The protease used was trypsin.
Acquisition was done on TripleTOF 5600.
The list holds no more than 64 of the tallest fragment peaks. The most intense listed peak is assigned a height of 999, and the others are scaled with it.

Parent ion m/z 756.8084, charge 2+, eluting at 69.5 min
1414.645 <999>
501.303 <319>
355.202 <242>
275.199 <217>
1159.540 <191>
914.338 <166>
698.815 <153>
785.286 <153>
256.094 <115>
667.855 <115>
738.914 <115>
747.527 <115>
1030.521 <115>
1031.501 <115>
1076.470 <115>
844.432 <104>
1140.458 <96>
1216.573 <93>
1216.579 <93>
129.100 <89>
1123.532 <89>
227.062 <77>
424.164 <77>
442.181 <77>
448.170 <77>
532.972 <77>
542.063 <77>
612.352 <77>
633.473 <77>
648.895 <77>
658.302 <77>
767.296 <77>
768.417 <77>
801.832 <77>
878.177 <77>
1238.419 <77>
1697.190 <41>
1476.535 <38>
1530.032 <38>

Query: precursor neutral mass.
1511.602 Da, obtained as 2 × (m/z − 1.00728).

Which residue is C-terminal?
K, lysine.

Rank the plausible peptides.
S(ph)EGEGEDVEPEKK (99%)

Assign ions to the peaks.
- 501.303: y4
- 844.432: y7
- 1030.521: y9
- 1159.540: y10
- 1216.573: y11
- 1238.419: b11
- 256.094: b3-H3PO4
- 785.286: b8-H3PO4
- 914.338: b9-H3PO4

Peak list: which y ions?
y4, y7, y9, y10 and y11.

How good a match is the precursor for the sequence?
Referenced to the computed m/z of 756.8087, the error is -0.4 ppm.

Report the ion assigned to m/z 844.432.
m/z 844.432 corresponds to y7, i.e. the last 7 residues (DVEPEKK), charge 1+.